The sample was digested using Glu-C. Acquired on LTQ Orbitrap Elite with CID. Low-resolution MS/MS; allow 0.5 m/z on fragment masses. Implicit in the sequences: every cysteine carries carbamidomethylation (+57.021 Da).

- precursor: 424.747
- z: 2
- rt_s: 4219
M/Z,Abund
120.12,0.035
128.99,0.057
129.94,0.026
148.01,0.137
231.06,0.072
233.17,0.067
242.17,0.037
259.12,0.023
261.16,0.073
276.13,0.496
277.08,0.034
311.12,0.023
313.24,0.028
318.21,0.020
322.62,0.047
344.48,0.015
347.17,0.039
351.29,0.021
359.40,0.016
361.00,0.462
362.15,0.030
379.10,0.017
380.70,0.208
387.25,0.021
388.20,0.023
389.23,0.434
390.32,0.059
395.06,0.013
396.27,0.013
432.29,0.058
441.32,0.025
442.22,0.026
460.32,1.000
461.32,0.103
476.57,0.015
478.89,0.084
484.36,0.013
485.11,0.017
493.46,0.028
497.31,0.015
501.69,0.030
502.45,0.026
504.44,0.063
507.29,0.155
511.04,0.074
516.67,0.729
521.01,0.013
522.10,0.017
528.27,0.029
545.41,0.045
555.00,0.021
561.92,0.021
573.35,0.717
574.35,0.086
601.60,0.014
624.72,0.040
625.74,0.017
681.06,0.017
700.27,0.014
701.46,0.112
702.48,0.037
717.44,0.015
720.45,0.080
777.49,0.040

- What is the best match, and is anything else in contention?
  1. AGFIAIKE (confidence 0.98)

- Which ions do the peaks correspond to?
  460.32 y4, 573.35 y5, 276.13 y2 or b3, 361.00 y6++, 389.23 y3 or b4, 380.70 y7-H2O++ or y7-NH3++, 148.01 y1, 701.46 b7, 461.32 y4 13C, 574.35 y5 13C, 720.45 y6, 432.29 a5, 128.99 b2, 777.49 y7, 120.12 immonium F